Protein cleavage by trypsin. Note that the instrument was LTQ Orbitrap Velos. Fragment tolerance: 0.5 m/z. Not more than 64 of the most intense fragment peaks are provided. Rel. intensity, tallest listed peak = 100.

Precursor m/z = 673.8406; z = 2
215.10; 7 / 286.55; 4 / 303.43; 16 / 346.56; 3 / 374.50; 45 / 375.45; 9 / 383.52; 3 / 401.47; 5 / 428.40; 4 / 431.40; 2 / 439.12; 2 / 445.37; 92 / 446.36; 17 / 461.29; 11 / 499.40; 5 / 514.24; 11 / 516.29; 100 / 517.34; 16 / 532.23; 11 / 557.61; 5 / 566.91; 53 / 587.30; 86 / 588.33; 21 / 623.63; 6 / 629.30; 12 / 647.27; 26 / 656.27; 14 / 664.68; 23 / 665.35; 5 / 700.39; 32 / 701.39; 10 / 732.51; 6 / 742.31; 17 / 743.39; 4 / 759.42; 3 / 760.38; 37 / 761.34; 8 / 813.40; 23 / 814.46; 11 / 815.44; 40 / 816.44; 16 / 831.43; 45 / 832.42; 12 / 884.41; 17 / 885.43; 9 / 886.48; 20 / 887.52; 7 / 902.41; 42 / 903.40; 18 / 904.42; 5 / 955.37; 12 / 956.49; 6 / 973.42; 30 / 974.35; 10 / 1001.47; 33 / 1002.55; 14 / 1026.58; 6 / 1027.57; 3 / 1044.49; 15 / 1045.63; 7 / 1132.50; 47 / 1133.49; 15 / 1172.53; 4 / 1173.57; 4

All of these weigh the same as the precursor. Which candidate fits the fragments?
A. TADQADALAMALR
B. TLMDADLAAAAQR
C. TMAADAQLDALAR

B = TLMDADLAAAAQR.

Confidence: 99%
Identified fragments: 215.10 = b2, 445.37 = y4, 446.36 = y4 M+1, 461.29 = b4, 499.40 = y5-NH3, 514.24 = b5-H2O, 516.29 = y5, 517.34 = y5 M+1, 532.23 = b5, 566.91 = y11(2+), 587.30 = y6, 588.33 = y6 M+1, 629.30 = b6-H2O, 647.27 = b6, 664.68 = parent-H2O(2+), 700.39 = y7, 701.39 = y7 M+1, 742.31 = b7-H2O, 743.39 = b7-H2O M+1, 760.38 = b7, 761.34 = b7 M+1, 813.40 = b8-H2O, 814.46 = b8-H2O M+1, 815.44 = y8, 816.44 = y8 M+1, 831.43 = b8, 832.42 = b8 M+1, 884.41 = b9-H2O, 885.43 = b9-H2O M+1, 886.48 = y9, 887.52 = y9 M+1, 902.41 = b9, 903.40 = b9 M+1, 955.37 = b10-H2O, 973.42 = b10, 974.35 = b10 M+1, 1001.47 = y10, 1002.55 = y10 M+1, 1026.58 = b11-H2O, 1027.57 = b11-H2O M+1, 1044.49 = b11, 1045.63 = b11 M+1, 1132.50 = y11, 1133.49 = y11 M+1, 1172.53 = b12, 1173.57 = b12 M+1